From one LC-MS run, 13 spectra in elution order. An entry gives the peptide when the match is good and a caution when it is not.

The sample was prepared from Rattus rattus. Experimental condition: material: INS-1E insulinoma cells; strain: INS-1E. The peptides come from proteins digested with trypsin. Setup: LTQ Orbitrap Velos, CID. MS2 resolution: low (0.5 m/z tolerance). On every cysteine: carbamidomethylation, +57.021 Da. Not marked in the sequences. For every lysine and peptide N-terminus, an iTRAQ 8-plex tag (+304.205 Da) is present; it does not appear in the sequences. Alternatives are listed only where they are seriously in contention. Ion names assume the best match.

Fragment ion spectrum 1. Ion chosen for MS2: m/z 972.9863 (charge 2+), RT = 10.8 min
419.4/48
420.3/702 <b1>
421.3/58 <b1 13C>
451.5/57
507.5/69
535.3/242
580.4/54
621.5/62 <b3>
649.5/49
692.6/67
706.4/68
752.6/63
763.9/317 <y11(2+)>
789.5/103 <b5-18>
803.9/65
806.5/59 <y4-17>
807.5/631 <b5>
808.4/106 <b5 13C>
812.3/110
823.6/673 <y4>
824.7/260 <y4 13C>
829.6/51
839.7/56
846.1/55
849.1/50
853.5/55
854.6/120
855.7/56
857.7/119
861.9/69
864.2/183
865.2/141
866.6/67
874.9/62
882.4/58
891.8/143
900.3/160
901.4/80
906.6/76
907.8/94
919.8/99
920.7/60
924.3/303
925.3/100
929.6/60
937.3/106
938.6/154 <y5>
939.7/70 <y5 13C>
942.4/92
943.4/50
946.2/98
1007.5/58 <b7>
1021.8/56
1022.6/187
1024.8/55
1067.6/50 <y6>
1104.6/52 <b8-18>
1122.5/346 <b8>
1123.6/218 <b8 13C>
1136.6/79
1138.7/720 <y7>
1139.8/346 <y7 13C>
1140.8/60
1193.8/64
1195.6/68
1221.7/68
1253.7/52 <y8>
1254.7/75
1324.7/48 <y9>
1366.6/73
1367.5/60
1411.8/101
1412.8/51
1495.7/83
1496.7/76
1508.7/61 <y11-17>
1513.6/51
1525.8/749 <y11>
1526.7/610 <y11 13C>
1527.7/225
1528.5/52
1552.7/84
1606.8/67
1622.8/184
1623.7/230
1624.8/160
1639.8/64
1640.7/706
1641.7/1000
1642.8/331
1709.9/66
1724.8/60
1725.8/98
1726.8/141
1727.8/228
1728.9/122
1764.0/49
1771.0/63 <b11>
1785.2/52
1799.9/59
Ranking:
* N[+0.9840]SNADAEDKSER | secure, 98%

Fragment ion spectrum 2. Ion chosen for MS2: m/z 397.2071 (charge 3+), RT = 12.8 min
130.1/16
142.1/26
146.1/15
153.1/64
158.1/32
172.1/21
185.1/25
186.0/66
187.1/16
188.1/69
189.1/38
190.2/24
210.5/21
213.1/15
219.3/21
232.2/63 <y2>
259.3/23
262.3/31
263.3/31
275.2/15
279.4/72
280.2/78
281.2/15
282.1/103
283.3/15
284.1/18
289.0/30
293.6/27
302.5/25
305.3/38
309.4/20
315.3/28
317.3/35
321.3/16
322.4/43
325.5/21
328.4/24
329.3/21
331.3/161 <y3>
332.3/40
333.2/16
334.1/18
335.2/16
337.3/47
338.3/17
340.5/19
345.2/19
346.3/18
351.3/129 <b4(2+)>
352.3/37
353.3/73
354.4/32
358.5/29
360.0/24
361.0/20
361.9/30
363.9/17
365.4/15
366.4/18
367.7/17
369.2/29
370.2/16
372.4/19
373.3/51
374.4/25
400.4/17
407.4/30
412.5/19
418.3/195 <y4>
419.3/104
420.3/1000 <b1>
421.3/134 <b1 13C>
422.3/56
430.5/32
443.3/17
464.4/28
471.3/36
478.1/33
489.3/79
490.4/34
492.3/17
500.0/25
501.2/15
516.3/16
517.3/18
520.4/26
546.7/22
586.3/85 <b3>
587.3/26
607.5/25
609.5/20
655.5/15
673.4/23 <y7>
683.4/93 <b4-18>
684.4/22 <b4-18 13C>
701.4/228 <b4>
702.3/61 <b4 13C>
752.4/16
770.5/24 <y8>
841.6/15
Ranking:
* DPS[-18.0106]DASVGR | uncertain, 45%
* DPSD[-18.0106]ASVGR | uncertain, 40%
The site of the modification is ambiguous.

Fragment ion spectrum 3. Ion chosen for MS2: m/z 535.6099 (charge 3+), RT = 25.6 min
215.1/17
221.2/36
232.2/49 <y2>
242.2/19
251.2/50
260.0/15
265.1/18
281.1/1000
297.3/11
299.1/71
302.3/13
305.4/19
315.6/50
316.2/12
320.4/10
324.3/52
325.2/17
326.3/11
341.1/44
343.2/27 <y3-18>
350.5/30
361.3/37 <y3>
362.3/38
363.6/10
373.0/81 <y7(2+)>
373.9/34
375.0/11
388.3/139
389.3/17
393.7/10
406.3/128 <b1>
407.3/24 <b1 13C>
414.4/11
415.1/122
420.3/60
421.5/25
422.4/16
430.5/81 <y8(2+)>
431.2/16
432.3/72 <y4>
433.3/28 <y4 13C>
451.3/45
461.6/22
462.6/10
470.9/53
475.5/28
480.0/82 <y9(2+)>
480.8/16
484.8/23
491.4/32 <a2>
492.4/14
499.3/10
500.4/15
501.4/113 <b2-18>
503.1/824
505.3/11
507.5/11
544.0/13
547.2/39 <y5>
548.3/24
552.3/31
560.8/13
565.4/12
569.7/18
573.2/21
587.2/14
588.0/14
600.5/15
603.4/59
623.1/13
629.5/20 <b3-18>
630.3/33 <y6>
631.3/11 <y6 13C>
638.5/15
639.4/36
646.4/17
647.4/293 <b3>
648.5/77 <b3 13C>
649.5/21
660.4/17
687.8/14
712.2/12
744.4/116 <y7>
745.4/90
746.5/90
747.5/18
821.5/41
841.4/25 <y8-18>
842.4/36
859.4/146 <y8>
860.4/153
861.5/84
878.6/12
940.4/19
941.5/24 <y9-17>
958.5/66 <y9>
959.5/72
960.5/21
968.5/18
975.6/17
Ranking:
* TIQVDNT[-18.0106]DAEGR | favoured, 75%
* TIQVDNTD[-18.0106]AEGR | outside chance, 15%
The site of the modification is ambiguous.

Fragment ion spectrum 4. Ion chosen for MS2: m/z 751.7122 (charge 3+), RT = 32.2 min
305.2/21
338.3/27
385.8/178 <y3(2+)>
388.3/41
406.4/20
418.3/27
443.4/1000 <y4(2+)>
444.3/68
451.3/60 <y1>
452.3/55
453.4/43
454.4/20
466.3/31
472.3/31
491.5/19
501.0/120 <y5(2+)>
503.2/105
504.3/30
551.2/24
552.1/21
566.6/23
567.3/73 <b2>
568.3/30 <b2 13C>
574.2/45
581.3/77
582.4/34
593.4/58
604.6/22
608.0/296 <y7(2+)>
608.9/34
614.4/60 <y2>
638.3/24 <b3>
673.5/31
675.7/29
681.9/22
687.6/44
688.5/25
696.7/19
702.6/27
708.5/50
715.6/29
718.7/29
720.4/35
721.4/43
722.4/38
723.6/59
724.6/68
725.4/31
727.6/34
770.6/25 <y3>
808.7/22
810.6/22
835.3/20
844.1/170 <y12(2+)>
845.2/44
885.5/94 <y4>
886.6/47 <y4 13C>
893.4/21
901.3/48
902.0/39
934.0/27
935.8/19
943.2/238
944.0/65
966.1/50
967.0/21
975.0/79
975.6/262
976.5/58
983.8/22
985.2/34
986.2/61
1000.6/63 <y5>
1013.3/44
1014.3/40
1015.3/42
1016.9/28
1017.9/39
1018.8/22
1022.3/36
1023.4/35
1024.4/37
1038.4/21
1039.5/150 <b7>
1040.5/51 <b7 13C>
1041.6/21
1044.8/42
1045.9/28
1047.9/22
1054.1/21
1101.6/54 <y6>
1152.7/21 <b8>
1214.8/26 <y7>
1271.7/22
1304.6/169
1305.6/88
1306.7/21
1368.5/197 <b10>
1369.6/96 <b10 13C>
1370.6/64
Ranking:
* M[+15.9949]DATANDITN[+0.9840]DRYK | secure, 99%

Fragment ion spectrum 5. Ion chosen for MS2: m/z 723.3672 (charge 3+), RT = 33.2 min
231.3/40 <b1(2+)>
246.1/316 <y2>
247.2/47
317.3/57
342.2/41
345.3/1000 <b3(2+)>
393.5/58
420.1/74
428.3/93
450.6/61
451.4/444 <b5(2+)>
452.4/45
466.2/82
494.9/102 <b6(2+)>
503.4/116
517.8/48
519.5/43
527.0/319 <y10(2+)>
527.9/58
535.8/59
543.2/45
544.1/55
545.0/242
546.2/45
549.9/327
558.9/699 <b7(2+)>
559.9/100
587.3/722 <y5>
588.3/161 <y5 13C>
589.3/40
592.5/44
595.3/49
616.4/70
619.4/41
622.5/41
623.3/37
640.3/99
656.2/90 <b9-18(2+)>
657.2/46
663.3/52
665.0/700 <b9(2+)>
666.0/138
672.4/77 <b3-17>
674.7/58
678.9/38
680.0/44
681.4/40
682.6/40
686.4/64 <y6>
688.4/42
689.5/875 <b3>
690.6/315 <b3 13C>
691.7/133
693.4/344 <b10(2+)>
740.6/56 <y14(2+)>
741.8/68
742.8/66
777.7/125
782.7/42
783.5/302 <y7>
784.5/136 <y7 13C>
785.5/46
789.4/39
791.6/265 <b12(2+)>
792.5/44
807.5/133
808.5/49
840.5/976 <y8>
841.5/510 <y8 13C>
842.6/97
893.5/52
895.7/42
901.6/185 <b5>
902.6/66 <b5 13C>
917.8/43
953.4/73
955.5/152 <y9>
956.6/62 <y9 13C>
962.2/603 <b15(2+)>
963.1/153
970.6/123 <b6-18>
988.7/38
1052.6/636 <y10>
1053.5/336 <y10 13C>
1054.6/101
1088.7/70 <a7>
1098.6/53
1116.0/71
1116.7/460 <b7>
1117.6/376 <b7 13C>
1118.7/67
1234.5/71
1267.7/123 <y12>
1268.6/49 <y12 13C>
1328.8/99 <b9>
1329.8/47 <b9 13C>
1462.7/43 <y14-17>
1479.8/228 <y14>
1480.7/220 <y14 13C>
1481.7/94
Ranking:
* RLDPDSQPN[+0.9840]GPVPEDAR | secure, 99%

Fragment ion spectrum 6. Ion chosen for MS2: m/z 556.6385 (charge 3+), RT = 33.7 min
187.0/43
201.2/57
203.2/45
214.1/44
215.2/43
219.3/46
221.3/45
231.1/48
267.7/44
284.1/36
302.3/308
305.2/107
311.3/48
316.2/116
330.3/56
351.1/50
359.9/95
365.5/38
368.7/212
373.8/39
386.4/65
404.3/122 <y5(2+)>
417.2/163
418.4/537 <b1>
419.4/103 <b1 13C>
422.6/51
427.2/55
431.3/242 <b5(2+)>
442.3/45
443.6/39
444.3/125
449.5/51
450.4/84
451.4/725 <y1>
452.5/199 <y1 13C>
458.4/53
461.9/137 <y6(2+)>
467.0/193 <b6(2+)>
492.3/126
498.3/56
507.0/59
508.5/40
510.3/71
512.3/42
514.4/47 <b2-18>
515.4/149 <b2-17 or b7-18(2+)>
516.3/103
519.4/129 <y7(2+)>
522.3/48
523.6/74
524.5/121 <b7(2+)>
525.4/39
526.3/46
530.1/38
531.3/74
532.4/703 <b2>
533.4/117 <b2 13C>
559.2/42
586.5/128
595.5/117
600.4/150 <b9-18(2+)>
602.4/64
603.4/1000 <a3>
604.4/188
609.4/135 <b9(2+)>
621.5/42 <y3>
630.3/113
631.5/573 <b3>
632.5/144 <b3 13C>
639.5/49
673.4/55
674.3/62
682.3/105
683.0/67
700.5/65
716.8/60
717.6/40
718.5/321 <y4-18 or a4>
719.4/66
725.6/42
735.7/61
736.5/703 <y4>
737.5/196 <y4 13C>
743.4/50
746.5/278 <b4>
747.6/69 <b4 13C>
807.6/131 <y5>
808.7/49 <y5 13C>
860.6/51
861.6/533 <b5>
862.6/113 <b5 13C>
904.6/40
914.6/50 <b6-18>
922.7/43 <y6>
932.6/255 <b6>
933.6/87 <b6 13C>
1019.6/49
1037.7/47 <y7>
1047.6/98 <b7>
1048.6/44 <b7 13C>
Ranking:
* LNVDDADST[-18.0106]K | favoured, 80%
* LNVDDADS[-18.0106]TK | outside chance, 5%
The site of the modification is ambiguous.

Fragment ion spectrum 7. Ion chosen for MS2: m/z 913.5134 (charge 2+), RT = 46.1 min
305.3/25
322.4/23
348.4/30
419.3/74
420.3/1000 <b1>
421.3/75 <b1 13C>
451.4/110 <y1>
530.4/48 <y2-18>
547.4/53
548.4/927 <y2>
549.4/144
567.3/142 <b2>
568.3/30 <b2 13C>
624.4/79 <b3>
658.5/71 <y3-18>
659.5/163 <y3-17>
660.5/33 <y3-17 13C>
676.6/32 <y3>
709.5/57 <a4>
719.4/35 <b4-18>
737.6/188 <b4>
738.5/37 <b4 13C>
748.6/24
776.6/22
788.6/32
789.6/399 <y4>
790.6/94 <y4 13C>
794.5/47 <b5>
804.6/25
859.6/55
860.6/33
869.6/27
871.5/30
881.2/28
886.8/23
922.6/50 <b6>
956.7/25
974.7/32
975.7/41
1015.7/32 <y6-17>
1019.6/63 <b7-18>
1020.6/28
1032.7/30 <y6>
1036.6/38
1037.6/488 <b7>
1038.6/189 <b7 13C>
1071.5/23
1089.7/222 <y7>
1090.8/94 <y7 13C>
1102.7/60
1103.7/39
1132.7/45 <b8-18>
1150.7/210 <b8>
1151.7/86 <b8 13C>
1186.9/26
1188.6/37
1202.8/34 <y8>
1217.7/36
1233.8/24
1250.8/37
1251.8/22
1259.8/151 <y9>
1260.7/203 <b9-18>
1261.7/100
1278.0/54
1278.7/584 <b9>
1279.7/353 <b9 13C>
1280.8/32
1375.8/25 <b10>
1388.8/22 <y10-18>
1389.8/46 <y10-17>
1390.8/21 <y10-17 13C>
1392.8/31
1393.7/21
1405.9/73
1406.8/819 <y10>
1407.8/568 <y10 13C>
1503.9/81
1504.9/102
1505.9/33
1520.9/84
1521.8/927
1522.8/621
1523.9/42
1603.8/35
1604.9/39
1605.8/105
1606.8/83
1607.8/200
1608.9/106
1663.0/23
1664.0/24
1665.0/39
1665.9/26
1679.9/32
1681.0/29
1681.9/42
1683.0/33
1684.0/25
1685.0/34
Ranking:
* N[+0.9840]FGIGQDIQPK | secure, 98%

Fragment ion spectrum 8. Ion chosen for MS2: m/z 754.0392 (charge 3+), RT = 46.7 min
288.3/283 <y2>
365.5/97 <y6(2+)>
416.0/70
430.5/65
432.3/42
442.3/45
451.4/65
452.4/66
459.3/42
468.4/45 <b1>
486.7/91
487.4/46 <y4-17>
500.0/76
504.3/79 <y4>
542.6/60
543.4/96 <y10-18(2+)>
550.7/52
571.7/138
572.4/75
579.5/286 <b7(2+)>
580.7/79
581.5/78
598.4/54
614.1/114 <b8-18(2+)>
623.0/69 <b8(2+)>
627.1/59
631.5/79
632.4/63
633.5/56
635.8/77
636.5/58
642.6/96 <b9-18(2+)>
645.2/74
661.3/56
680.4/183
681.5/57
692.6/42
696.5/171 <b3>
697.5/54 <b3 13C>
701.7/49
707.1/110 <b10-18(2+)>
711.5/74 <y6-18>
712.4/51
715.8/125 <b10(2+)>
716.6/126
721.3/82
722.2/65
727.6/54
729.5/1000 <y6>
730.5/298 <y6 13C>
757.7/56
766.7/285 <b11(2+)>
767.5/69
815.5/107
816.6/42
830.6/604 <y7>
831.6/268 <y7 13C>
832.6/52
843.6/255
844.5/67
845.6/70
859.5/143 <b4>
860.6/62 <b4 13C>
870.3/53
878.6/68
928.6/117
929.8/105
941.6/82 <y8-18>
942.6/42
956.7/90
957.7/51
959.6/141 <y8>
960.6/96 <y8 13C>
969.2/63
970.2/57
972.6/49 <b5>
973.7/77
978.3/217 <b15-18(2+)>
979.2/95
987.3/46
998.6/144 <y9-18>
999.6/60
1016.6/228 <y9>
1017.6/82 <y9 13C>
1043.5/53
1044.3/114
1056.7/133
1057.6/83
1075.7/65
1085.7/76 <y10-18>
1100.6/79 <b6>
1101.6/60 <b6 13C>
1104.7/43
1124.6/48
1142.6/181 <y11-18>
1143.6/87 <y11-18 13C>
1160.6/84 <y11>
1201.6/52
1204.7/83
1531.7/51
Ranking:
* M[+31.9898]LDYLQGSGETPQTDIR | probable, 90%

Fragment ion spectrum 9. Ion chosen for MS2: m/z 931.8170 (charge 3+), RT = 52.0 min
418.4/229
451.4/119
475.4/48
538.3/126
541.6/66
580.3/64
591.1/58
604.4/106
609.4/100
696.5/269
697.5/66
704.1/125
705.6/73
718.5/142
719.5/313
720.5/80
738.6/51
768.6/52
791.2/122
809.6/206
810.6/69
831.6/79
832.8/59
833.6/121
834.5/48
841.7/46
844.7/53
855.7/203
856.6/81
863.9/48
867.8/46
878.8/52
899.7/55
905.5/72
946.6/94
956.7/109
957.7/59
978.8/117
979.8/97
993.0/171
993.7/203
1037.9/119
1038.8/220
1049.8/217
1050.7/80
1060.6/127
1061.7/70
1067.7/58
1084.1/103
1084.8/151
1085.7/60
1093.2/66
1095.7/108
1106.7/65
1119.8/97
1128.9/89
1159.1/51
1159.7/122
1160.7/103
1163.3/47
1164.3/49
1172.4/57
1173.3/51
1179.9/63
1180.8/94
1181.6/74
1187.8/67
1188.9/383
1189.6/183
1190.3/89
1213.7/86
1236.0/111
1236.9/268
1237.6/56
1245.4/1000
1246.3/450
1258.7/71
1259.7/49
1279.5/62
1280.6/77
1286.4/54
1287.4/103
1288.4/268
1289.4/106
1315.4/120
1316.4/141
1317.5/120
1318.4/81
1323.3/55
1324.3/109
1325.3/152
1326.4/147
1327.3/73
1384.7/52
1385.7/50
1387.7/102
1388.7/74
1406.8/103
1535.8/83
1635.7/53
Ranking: unknown

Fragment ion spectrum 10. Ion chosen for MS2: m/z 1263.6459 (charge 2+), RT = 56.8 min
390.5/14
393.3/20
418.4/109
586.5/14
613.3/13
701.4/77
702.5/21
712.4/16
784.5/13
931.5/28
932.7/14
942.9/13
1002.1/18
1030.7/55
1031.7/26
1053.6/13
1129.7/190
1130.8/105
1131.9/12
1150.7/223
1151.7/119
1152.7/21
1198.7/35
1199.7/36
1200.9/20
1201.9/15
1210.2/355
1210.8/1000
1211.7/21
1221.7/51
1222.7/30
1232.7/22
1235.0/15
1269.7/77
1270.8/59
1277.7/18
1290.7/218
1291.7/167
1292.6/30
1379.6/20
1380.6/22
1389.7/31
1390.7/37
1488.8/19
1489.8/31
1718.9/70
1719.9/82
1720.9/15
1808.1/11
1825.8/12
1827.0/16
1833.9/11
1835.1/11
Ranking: unassigned

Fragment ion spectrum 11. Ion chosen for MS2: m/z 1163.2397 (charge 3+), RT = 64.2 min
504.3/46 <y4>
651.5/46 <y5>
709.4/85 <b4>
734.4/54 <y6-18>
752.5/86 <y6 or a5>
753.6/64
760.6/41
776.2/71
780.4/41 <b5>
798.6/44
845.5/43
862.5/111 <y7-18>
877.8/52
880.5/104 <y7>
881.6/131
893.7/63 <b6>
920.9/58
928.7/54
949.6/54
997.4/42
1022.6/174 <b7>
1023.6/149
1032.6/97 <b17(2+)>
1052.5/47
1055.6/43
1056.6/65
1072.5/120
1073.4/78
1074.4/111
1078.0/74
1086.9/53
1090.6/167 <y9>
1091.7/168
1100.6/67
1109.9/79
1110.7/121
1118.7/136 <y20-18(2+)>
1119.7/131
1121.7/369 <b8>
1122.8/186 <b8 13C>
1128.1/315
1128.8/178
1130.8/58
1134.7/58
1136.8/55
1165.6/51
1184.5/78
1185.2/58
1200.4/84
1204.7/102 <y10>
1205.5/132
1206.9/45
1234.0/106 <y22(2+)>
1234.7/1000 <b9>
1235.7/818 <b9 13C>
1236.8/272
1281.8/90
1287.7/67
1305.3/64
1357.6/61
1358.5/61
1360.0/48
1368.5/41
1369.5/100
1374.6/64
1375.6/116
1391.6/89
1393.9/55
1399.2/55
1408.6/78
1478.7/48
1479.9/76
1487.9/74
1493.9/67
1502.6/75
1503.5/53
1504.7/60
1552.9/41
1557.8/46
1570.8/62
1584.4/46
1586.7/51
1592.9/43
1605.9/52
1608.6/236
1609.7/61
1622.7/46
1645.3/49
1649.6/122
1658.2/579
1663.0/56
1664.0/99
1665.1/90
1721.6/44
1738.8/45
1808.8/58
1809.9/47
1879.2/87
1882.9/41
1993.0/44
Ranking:
* AFADALEVIPMALSENSGM[+31.9898]NPIQTM[+15.9949]TEVR | probable, 85%

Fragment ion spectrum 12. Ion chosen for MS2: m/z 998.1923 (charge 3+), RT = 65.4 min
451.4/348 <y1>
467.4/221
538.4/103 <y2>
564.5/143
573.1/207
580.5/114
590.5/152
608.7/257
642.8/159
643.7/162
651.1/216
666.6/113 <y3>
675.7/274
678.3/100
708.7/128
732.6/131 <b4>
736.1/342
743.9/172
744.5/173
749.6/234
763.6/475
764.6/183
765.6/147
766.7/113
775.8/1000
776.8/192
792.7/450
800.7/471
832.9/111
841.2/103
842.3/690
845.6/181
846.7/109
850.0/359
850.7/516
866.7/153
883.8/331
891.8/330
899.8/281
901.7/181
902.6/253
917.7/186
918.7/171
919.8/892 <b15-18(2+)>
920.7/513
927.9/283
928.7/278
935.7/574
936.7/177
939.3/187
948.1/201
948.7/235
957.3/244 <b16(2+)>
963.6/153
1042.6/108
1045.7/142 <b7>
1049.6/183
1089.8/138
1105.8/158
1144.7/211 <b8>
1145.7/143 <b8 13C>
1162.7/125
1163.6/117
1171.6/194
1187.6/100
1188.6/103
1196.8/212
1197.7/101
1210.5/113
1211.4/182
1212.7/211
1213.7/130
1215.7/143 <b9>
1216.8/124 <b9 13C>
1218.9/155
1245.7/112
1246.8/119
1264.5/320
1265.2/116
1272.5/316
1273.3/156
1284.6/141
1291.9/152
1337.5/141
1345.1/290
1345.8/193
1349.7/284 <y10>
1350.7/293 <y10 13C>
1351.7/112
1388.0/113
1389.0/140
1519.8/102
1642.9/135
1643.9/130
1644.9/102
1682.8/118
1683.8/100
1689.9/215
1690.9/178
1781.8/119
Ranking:
* VQEAIAEVAAELN[+0.9840]PDGSAQQQSK | uncertain, 45%
* VQEAIAEVAAELNPDGSAQ[+0.9840]QQSK | outside chance, 10%
* VQEAIAEVAAELNPDGSAQQ[+0.9840]QSK | outside chance, 10%
* VQEAIAEVAAELNPDGSAQQQSK with an M+1 precursor | outside chance, 10%
Deamidation and a 13C precursor both add about 1 Da.

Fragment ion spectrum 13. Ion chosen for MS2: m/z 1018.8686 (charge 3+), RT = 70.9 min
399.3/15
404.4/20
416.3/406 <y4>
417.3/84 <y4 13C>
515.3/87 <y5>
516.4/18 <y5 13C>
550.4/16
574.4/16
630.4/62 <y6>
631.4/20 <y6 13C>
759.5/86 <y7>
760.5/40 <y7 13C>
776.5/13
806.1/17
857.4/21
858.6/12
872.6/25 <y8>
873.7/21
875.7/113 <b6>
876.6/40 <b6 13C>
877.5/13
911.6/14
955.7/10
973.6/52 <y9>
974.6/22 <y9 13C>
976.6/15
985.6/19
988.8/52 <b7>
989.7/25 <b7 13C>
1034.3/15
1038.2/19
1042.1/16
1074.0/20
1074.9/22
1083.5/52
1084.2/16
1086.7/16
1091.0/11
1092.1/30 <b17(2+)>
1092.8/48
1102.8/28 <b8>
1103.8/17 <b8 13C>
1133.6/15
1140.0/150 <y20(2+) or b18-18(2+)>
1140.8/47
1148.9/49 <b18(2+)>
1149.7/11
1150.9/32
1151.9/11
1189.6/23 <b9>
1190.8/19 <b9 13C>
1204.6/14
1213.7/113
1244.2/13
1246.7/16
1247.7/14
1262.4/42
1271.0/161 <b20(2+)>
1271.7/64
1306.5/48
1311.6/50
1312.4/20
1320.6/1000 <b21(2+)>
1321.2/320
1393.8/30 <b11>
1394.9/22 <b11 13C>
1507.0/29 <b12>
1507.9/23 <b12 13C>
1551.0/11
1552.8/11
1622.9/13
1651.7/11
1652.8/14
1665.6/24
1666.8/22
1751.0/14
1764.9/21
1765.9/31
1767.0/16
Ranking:
* VGLTTVLNSGFLDEW[+31.9898]LTLEDVPSGR | probable, 85%